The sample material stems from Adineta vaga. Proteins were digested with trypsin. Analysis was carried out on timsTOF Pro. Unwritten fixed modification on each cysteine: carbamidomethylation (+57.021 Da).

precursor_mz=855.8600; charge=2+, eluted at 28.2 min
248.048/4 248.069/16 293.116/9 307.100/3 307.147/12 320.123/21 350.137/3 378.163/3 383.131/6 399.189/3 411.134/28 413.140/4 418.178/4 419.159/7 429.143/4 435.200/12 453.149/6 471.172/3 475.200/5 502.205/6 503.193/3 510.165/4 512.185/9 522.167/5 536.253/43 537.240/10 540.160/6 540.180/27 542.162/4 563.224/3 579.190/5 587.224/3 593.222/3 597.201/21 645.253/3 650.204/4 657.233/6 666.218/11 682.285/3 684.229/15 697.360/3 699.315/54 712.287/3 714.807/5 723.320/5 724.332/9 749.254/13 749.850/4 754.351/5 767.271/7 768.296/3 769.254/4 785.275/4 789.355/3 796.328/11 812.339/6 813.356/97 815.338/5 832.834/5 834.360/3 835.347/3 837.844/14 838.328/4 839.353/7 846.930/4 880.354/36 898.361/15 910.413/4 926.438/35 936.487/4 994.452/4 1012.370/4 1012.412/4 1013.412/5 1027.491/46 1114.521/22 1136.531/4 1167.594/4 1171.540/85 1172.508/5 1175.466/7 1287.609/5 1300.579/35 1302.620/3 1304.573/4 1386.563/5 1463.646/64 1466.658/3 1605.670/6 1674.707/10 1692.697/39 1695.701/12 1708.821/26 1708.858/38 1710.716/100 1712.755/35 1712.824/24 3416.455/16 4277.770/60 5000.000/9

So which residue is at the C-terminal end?
Lysine (K).

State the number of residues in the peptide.
Its length is 14 residues.

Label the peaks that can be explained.
307.147 = y2, 435.200 = y3, 536.253 = y4, 699.315 = y5, 813.356 = y6, 926.438 = y7, 1027.491 = y8, 1114.521 = y9, 1171.540 = y10, 1300.579 = y11, 1463.646 = y12, 812.339 = y13^2, 248.069 = b2, 411.134 = b3, 540.180 = b4, 597.201 = b5, 684.229 = b6, 785.275 = b7, 898.361 = b8, 1012.412 = b9, 1175.466 = b10, 418.178 = y3-NH3, 682.285 = y5-NH3, 796.328 = y6-NH3, 723.320 = y12-H2O^2, 1605.670 = y13-H2O, 522.167 = b4-H2O, 579.190 = b5-H2O, 666.218 = b6-H2O, 767.271 = b7-H2O, 880.354 = b8-H2O, 1386.563 = b12-H2O, 383.131 = a3, 1710.716 = prec, 293.116 = internal-YE, 350.137 = internal-YEG, 510.165 = internal-CYEG, 1013.412 = b9+i

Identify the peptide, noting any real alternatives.
SCYEGSTINYTQCK
Confidence: confident

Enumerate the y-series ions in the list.
y2, y3, y4, y5, y6, y7, y8, y9, y10, y11, y12 and y13.

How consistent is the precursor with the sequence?
The error is +1.7 ppm relative to the theoretical m/z of 855.8585.

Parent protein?
USP domain-containing protein (IZO911_LOCUS33899, A0A815DHU9, Adineta steineri), residues 169 to 182 (not unique: other genes encoding it, 15).